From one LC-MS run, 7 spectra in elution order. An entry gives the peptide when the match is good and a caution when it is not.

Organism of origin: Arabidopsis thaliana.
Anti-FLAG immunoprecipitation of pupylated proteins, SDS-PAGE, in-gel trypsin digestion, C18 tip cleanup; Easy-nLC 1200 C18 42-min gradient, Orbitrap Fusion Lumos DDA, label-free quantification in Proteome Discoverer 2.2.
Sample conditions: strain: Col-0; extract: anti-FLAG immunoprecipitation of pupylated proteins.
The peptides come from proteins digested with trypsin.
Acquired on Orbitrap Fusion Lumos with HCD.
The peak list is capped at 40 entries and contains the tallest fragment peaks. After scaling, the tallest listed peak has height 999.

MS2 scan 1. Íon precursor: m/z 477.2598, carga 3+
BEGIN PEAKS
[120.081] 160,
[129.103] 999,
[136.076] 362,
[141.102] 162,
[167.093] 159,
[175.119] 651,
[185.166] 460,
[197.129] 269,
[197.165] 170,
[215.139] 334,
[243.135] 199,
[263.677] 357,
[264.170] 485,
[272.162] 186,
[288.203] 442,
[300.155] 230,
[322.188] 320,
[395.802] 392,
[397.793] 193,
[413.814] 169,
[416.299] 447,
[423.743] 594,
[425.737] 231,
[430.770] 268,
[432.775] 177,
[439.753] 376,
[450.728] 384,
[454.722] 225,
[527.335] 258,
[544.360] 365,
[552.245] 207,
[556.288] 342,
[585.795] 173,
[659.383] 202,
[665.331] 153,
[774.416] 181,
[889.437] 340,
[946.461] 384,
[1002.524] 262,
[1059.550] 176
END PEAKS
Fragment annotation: 175.119 -> y1, 288.203 -> y2, 416.299 -> y3, 544.360 -> y4, 659.383 -> y5, 774.416 -> y6, 946.461 -> y7, 1059.550 -> y8, 527.335 -> y4-NH3, 264.170 -> y4-NH3++, 585.795 -> y9-H2O++
Leading candidate: KLEID(+57.02)DDQKLR
Probability correct: 0.40
Not ruled out: KLE(+57.02)IDDDQKLR (0.25)
Neutral mass: 1428.758 Da

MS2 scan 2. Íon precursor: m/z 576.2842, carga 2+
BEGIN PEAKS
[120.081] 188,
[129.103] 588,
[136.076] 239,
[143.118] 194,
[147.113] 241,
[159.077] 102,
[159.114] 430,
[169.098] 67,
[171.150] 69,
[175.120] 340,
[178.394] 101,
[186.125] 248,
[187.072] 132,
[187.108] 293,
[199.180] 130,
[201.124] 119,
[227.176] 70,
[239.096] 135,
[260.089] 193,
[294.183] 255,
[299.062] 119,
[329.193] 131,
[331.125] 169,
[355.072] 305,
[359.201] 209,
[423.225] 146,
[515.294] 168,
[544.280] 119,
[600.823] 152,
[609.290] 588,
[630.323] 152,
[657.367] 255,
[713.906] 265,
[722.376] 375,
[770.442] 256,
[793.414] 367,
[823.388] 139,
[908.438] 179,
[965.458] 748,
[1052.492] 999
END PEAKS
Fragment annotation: 147.113 -> y1, 294.183 -> y2, 423.225 -> y3, 609.290 -> y5, 722.376 -> y6, 793.414 -> y7, 908.438 -> y8, 965.458 -> y9, 1052.492 -> y10, 187.108 -> b2, 129.103 -> y1-H2O, 169.098 -> b2-H2O, 159.114 -> a2, 159.077 -> int DA-CO, 187.072 -> int DA, 260.089 -> int SGD, 331.125 -> int SGDA, 120.081 -> imm F
Leading candidate: VSGDALGEEFK
Probability correct: 0.99
Theoretical neutral mass: 1150.5506 Da; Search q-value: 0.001; Neutral mass: 1150.554 Da; Residues whose order the peaks leave open: G7-E8

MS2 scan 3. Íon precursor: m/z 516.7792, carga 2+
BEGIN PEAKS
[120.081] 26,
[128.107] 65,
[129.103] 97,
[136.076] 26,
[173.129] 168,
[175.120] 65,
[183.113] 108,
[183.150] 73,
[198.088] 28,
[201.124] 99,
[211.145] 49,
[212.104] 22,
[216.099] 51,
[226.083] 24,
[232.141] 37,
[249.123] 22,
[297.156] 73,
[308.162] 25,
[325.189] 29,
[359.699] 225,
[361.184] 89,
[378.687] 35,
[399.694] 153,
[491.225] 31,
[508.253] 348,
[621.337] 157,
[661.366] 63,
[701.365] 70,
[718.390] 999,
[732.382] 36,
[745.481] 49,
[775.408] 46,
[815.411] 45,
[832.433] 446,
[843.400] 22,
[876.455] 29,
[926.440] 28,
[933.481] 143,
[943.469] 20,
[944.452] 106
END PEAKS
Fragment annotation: 175.120 -> y1, 361.184 -> y2, 508.253 -> y3, 621.337 -> y4, 718.390 -> y5, 359.699 -> y5++, 832.433 -> y6, 933.481 -> y7, 201.124 -> b2, 491.225 -> y3-NH3, 701.365 -> y5-NH3, 815.411 -> y6-NH3, 183.113 -> b2-H2O, 297.156 -> b3-H2O, 173.129 -> a2, 183.150 -> int PL-CO, 198.088 -> int TN-H2O, 211.145 -> int PL, 212.104 -> int NP, 216.099 -> int TN, 325.189 -> int NPL, 120.081 -> imm F
Leading candidate: VTNPLFE(+57.02)R
Probability correct: 0.75
Neutral mass: 1031.544 Da

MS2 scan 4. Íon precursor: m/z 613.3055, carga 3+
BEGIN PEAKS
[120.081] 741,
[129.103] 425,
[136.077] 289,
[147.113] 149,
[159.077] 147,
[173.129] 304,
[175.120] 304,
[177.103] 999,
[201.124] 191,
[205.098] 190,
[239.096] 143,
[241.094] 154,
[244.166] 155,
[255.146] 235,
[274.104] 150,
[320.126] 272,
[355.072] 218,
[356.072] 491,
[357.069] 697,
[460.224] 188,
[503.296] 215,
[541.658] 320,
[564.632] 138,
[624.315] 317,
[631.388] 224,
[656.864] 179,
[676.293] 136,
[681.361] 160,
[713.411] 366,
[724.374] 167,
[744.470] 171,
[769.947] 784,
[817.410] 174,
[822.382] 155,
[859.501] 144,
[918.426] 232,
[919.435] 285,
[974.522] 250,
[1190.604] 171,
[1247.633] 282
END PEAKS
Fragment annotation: 175.120 -> y1, 503.296 -> y4, 631.388 -> y5, 744.470 -> y6, 859.501 -> y7, 974.522 -> y8, 1247.633 -> y10, 624.315 -> y10++, 724.374 -> y12++, 817.410 -> y14++, 205.098 -> b2, 320.126 -> b3, 177.103 -> a2, 274.104 -> int DAS, 120.081 -> imm F
Leading candidate: GFDASLSE(+57.02)DDIKNTLR
Probability correct: 0.65
Not ruled out: GFDASLSED(+57.02)DIKNTLR (0.05)
Neutral mass: 1836.895 Da

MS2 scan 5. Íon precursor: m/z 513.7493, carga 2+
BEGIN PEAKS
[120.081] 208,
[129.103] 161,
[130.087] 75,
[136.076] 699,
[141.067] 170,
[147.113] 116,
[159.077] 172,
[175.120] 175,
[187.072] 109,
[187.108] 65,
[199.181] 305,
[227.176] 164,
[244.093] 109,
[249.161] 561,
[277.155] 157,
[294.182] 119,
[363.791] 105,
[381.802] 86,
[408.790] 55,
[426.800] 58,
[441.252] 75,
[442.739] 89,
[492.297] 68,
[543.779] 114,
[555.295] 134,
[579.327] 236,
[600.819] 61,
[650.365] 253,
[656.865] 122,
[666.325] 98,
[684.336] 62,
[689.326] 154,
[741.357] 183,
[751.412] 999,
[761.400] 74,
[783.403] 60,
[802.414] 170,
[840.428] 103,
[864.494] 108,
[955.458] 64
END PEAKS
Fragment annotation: 147.113 -> y1, 294.182 -> y2, 441.252 -> y3, 555.295 -> y4, 684.336 -> y5, 783.403 -> y6, 955.458 -> y7, 244.093 -> b2, 129.103 -> y1-H2O, 130.087 -> y1-NH3, 277.155 -> y2-NH3, 666.325 -> y5-H2O, 120.081 -> imm F
Leading candidate: AD(+57.02)VENFFK
Probability correct: 0.55
Not ruled out: (+57.02)-ADVENFFK (0.15); ADVE(+57.02)NFFK (0.05)
Neutral mass: 1025.484 Da

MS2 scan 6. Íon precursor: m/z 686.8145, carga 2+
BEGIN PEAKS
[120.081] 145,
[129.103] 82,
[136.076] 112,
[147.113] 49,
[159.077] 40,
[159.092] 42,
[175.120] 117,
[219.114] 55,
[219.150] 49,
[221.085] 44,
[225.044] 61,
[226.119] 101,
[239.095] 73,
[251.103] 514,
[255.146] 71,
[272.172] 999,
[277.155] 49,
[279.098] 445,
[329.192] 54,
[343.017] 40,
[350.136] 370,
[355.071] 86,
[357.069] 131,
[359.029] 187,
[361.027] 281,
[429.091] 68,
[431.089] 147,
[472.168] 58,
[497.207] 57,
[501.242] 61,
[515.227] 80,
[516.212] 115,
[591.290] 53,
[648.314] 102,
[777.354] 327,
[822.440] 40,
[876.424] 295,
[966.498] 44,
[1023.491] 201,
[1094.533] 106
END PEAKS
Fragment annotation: 175.120 -> y1, 272.172 -> y2, 501.242 -> y4, 648.314 -> y5, 777.354 -> y6, 876.424 -> y7, 1023.491 -> y8, 1094.533 -> y9, 279.098 -> b2, 350.136 -> b3, 497.207 -> b4, 255.146 -> y2-NH3, 251.103 -> a2, 219.114 -> int AF, 120.081 -> imm F, 136.076 -> imm Y
Leading candidate: DYAFVEFGD(+57.02)PR
Probability correct: 0.70
Neutral mass: 1371.614 Da

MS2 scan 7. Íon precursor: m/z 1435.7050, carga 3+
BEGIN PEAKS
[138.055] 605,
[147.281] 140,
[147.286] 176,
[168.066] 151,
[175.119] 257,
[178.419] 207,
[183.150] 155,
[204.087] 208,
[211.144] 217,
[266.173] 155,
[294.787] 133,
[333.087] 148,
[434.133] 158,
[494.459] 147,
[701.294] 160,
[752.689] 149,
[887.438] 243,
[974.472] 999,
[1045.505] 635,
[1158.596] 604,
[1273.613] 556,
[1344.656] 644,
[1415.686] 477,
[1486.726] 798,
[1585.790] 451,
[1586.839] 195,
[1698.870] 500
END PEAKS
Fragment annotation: 175.119 -> y1, 887.438 -> y7, 974.472 -> y8, 1045.505 -> y9, 1158.596 -> y10, 1273.613 -> y11, 1344.656 -> y12, 1415.686 -> y13, 1486.726 -> y14, 1585.790 -> y15, 1698.870 -> y16, 333.087 -> b3, 434.133 -> b4, 701.294 -> b7-H2O, 183.150 -> int PL-CO, 211.144 -> int PL
Leading candidate: C(+57.02)GDTIATPSGVAQWFYNNGNEPLILVAAADLASNQNQLDR selected as M+1
Probability correct: 0.75
Not ruled out: C(+57.02)GDTIATPSGVAQWFYNN(+0.98)GNEPLILVAAADLASNQNQLDR (0.10)
Neutral mass: 4304.093 Da (M+1 peak)